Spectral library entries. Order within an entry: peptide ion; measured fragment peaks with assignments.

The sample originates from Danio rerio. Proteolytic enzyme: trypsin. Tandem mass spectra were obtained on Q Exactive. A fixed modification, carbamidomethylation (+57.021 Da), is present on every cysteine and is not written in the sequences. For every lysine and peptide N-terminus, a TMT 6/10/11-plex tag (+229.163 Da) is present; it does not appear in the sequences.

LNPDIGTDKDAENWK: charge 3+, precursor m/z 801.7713
- 173.150 | 77
- 230.170 | 999 (intact tag)
- 315.260 | 238 (a1)
- 343.255 | 329 (b1)
- 376.275 | 230 (y1)
- 457.296 | 517 (b2)
- 544.366 | 87
- 669.378 | 364 (b4)
- 674.885 | 108 (y7^2)
- 805.441 | 84 (y4)
- 811.435 | 93 (y10^2)
- 876.481 | 128 (y5)
- 1124.603 | 131
- 1762.759 | 93
- 2294.122 | 93
Est. probability: 99%

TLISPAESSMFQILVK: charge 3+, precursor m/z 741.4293
- 104.053 | 175 (imm M)
- 120.081 | 674 (imm F)
- 149.045 | 135
- 162.845 | 126
- 230.171 | 538 (intact tag)
- 233.151 | 128
- 298.140 | 406 (int(PAE))
- 299.063 | 175
- 331.219 | 134 (b1)
- 359.028 | 175
- 376.276 | 999 (y1)
- 444.302 | 227 (b2)
- 475.345 | 646 (y2)
- 505.791 | 142
- 529.392 | 143 (a3)
- 549.309 | 129
- 557.387 | 467 (b3)
- 588.429 | 828 (y3)
- 624.807 | 139
- 626.407 | 170 (b4-H2O)
- 644.416 | 879 (b4)
- 812.510 | 230 (b6)
- 1097.599 | 491 (b9-H2O)
Est. probability: 99%